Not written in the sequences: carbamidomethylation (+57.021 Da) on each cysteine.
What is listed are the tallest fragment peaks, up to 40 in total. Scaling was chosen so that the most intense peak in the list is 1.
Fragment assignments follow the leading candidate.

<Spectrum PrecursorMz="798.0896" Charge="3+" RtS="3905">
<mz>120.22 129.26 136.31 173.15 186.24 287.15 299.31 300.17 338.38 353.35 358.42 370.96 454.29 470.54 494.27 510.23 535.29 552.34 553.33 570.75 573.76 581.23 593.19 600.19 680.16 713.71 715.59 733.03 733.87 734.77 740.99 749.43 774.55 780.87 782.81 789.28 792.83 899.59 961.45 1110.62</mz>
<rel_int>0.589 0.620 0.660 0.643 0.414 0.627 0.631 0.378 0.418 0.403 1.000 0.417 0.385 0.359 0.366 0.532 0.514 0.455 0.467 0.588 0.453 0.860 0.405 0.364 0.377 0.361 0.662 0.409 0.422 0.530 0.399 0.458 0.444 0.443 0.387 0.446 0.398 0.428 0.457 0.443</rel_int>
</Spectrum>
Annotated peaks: 535.29 is y4, 774.55 is y13^2, 961.45 is y17^2, 1110.62 is y20^2 +NAL, 740.99 is y20^3, 173.15 is b2 +TA, 287.15 is b3 +N, 780.87 is b15^2, 552.34 is b6-H2O, 120.22 is immonium F
Sequences that fit:
1. TANALVSTSFDEKPVIIASCLR, probable, 90%
Modified residues: only the fixed ones | Elemental formula: C104H174N28O34S | Bond coverage: 6 of 21 | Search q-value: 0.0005 | Protein's organism: Mus musculus | Precursor neutral mass: 2391.247 Da | Order taken from the database: T1-A2, A4-L5, V6-S9, F10-V15, I16-A18, S19-R22

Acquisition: Origin (species): Mus musculus. Sample conditions: material: retina; genotype: RhoP23H/WT heterozygous; health: retinitis pigmentosa model (autosomal dominant). The proteins were cleaved with trypsin. Recorded with HCD fragmentation (instrument: Orbitrap Fusion Lumos). MS2 resolution: low (0.5 m/z tolerance).